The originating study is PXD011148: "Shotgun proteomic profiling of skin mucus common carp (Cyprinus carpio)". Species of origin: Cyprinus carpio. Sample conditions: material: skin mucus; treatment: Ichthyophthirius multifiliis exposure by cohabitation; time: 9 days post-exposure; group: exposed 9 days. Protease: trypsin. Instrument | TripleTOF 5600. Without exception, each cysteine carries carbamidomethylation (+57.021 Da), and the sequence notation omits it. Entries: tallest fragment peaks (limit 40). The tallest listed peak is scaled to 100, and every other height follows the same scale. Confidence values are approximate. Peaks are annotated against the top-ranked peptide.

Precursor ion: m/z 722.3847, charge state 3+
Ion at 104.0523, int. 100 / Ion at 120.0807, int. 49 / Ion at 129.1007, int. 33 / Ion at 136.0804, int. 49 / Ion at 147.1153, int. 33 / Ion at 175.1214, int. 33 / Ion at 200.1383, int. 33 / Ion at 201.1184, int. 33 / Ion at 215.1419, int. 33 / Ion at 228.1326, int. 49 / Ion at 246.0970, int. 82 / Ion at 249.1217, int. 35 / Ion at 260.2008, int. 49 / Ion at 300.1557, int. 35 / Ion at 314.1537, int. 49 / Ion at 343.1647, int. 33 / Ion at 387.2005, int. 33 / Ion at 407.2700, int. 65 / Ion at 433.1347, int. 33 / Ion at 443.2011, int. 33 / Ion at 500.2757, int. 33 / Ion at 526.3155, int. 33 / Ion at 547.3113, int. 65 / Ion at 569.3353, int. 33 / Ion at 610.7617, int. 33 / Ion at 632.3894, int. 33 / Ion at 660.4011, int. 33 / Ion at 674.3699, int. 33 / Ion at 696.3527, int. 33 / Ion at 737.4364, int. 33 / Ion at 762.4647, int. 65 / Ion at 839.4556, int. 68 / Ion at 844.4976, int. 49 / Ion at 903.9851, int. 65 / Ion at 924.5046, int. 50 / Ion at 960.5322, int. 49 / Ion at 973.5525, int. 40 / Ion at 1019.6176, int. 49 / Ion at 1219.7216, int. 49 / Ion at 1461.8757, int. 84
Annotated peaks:
- y1, 147.1153
- y2, 260.2008
- y3, 407.2700
- y6, 762.4647
- y8, 1019.6176
- y10, 1219.7216
- y12, 1461.8757
- y14++, 839.4556
- y15++, 903.9851
- y16++, 960.5322
- internal LKEE, 500.2757
- Imm-M, 104.0523
- Imm-F, 120.0807
ID: MNLESEIESLKEELIFLK (confidence 99%)
Modified residues: none | Calculated mass: 2164.1337 Da | Intensity explained: 42% | Cleavages seen: 10 of 17 | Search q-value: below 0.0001 | Residues whose order the peaks leave open: M1-N2, S5-E6, I7-E8, S9-L10, K11-E12, E13-I15